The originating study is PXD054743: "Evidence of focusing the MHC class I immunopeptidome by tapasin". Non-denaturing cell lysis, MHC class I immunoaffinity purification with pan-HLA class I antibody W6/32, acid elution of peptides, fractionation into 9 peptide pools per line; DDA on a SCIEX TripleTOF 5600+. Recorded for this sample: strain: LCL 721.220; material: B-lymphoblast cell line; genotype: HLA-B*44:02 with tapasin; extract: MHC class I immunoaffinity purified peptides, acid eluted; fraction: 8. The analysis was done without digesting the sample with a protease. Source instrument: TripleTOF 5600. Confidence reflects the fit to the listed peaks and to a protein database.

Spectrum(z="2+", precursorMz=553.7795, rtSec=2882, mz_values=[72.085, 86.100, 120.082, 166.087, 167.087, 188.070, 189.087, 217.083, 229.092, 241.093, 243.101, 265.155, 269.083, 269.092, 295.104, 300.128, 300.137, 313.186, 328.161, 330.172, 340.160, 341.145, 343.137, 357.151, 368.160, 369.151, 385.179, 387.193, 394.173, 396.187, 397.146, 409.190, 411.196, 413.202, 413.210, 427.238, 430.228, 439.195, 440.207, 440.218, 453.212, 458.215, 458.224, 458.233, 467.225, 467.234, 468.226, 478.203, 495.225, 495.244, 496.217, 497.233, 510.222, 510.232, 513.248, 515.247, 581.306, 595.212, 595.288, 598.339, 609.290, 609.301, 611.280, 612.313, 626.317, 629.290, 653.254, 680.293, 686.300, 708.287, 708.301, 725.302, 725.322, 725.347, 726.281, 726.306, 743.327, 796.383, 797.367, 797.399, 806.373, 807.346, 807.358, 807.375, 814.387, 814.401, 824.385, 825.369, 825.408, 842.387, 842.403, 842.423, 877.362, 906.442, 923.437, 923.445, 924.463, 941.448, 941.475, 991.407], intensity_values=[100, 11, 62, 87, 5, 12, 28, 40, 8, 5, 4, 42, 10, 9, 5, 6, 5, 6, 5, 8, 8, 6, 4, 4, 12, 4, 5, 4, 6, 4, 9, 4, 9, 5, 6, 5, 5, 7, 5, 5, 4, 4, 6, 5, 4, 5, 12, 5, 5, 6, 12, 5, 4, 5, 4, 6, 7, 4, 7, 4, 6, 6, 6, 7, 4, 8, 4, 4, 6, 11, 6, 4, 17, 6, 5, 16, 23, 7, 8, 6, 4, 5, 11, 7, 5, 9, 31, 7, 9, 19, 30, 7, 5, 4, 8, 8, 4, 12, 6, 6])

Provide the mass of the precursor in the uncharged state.
1105.544 Da, from (m/z − 1.00728) × 2.

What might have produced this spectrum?
  SELGAGNGGVVF	confident

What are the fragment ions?
y1 166.087; imm. F 120.082; y2 265.155; b2 217.083; b10-H2O 824.385; b10 842.403; a2 189.087; b9 743.327; b9-H2O 725.322; b9-NH3 726.306; b7 629.290; b3 330.172; GNG internal 229.092; b11-H2O 923.445; b10-NH3 825.369; b11 941.475; GGVV internal 313.186; b5 458.224; b6 515.247; b7-H2O 611.280; b8 686.300; NGGV internal 328.161; a5 430.228; b5-H2O 440.218; b6-H2O 497.233; b4 387.193